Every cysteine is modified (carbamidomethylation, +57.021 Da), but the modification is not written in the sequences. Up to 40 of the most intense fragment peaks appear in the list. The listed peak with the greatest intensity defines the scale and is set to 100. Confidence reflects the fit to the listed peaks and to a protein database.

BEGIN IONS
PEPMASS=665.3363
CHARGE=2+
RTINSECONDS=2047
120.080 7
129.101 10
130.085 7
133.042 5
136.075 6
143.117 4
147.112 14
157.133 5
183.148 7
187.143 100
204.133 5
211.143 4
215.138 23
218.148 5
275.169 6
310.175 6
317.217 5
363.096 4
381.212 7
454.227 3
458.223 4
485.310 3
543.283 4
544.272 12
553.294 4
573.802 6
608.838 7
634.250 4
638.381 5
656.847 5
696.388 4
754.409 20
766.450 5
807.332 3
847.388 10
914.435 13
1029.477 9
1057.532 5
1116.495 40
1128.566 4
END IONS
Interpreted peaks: y1-H2O 129.101, y1-NH3 130.085, immonium Y 136.075, a2 143.117, y1 147.112
Proposed sequence: LGGSNYVYLDTK
Assignment confidence: 0.60

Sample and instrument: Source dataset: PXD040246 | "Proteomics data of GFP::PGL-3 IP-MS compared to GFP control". The specimen is from Caenorhabditis elegans. The digesting enzyme was trypsin. How were the spectra acquired? On Orbitrap Exploris 480, using HCD.